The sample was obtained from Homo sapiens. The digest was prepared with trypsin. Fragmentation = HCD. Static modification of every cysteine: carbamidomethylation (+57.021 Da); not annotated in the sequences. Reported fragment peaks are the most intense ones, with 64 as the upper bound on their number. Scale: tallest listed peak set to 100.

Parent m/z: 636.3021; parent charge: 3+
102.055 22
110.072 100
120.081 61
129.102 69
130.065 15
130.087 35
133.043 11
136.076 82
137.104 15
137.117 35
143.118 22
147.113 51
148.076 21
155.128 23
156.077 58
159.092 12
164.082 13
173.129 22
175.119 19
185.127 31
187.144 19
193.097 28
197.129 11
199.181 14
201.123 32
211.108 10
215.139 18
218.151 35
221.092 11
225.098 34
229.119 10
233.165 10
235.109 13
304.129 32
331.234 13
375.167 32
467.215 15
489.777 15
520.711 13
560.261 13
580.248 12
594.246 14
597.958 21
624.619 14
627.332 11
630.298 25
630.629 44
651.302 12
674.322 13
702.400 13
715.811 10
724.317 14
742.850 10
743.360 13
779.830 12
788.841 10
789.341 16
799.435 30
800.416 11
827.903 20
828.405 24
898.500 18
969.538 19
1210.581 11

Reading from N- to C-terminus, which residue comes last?
K, that is, lysine.

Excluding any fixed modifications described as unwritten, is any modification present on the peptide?
Yes. Modification(s): deamidation on N1.

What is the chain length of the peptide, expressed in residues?
Its length is 16 residues.

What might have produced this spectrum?
N[Deamidated]HGLHHCNSFLEELAK [very high]

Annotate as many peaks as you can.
{"147.113": "y1+", "218.151": "y2+", "331.234": "y3+", "702.400": "y6+", "1210.581": "y10+", "674.322": "y11++", "742.850": "y12++", "827.903": "y14++", "597.958": "y15+++", "560.261": "b5+", "724.317": "b12++", "788.841": "b13++", "129.102": "y1-H2O+", "130.087": "y1-NH3+", "201.123": "y2-NH3+", "520.711": "b9-H2O++", "594.246": "b10-H2O++", "779.830": "b13-H2O++", "225.098": "a2+", "630.298": "prec-H2O+++", "630.629": "prec-NH3+++", "102.055": "imm(E)", "110.072": "imm(H)", "120.081": "imm(F)", "133.043": "imm(C(cam))", "789.341": "b13++ M+1", "828.405": "y14++ M+1"}